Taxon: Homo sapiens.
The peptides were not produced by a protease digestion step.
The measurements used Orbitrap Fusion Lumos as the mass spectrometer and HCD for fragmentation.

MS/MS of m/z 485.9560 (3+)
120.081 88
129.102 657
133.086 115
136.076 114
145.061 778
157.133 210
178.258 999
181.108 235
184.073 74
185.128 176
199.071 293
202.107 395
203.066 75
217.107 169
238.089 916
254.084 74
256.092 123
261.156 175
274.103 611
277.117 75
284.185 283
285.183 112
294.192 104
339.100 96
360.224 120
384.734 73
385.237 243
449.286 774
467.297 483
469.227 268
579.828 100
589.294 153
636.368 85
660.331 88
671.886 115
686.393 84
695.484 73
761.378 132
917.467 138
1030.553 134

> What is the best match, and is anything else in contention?
IALKLGVTANDVKN [secure]

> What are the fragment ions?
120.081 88 none
129.102 657 none
133.086 115 none
136.076 114 none
145.061 778 none
157.133 210 a2
178.258 999 none
181.108 235 none
184.073 74 none
185.128 176 b2
199.071 293 none
202.107 395 none
203.066 75 none
217.107 169 none
238.089 916 none
254.084 74 none
256.092 123 none
261.156 175 y2
274.103 611 none
277.117 75 none
284.185 283 none
285.183 112 none
294.192 104 none
339.100 96 none
360.224 120 y3
384.734 73 none
385.237 243 none
449.286 774 none
467.297 483 none
469.227 268 none
579.828 100 y11++
589.294 153 y5
636.368 85 y12++
660.331 88 y6
671.886 115 y13++
686.393 84 none
695.484 73 b7
761.378 132 y7
917.467 138 y9
1030.553 134 y10

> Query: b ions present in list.
b2 and b7.

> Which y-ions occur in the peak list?
y2, y3, y5, y6, y7, y9, y10, y11, y12 and y13.

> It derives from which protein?
Malate dehydrogenase, cytoplasmic (MDH1, P40925), residues 167 to 180.

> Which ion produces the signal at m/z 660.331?
m/z 660.331 is labelled y6, which refers to the last 6 residues (ANDVKN), charge 1+.